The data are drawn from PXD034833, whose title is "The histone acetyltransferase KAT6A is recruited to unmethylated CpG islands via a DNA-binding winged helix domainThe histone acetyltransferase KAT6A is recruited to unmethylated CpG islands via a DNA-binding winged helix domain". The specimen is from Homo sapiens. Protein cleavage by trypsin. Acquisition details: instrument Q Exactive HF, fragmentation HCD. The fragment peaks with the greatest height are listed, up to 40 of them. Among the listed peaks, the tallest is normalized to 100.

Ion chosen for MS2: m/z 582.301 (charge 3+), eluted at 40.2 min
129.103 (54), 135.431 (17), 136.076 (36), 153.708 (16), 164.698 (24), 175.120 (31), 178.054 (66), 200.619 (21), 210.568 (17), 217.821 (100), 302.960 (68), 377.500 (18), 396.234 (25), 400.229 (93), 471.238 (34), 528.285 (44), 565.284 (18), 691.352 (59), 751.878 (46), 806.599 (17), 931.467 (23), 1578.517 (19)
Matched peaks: y1 +R at 175.12 | y4 +PGA at 400.23 | y4(2+) at 200.62 | y5 +Q at 528.29 | y6 +Y at 691.35 | y13(2+) at 751.88 | b8(2+) at 471.24 | Imm-Y at 136.08
Candidates, best first:
1) NKDRPAMQLYQPGAR, 0.90
Molecular formula: C74H121N25O22S | Monoisotopic mass: 1743.8839 Da | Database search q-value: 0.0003 | Organism: Homo sapiens